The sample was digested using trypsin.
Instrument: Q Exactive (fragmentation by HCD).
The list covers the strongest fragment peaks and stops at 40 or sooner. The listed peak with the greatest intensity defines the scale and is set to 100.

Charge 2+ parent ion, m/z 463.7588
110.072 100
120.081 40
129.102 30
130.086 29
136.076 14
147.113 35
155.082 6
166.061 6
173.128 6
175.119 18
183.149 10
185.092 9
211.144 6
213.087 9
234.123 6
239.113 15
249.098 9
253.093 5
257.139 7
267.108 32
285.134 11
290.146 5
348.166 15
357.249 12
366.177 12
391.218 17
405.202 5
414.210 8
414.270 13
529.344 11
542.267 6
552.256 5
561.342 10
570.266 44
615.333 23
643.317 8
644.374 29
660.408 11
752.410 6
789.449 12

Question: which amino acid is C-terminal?
Lysine, K.

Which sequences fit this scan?
HEVFGPLK (confident)

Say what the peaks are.
immonium H 110.072
immonium F 120.081
y_1-H2O 129.102
y_1-NH3 130.086
y_1 147.113
internal GP 155.082
internal PL-CO 183.149
internal PL 211.144
a_2 239.113
b_2-H2O 249.098
b_2 267.108
b_3-H2O 348.166
y_3 357.249
b_3 366.177
y_4 414.270
a_5 542.267
b_5-H2O 552.256
y_5 561.342
b_5 570.266
y_6 660.408
y_7 789.449

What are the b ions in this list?
b2, b3 and b5.